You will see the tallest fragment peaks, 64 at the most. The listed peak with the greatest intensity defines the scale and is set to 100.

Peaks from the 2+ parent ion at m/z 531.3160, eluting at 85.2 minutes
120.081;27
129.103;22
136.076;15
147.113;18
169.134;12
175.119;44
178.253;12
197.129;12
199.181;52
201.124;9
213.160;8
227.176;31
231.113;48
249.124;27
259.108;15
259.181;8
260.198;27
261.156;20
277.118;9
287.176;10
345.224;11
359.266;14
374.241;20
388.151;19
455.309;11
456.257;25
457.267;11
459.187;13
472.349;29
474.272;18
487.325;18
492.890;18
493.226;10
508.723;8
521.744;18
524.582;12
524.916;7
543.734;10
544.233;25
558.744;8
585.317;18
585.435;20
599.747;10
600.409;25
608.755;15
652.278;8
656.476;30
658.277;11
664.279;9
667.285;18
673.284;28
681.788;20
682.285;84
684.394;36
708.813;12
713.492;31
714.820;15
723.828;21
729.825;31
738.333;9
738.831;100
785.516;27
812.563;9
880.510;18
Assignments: 147.11 = y1; 260.20 = y2; 359.27 = y3; 472.35 = y4; 585.44 = y5; 656.48 = y6; 785.52 = y7; 277.12 = b2; 129.10 = y1-H2O; 259.11 = b2-H2O; 388.15 = b3-H2O; 459.19 = b4-H2O; 249.12 = a2; 120.08 = imm F
Best match: EFEAILVLK
Probability correct: 99%
Modifications: none
Elemental formula: C51H84N10O14
Mass error: +0.6 ppm
Share of listed intensity explained: 22%
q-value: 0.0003
Protein match: DNA topoisomerase (Moth_0349, Q2RLK6)
Location: 670-678
Taxon: Moorella thermoacetica
Neutral mass: 1060.617 Da
Further peaks fit a co-eluting peptide: LKEVDVPVILILNK, charge 3, m/z 531.67; its peaks: 261.16 = y2; 374.24 = y3; 487.33 = y4; 600.41 = y5; 684.39 = b6; 713.49 = y6; 812.56 = y7

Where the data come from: The sample under study is from Moorella thermoacetica ATCC 39073. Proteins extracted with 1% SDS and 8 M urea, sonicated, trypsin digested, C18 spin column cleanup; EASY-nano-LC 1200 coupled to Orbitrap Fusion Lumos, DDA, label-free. Experimental condition: strain: ATCC 39073. Digestion of the proteins employed trypsin. The instrument was Orbitrap Fusion Lumos, and the fragmentation method was HCD.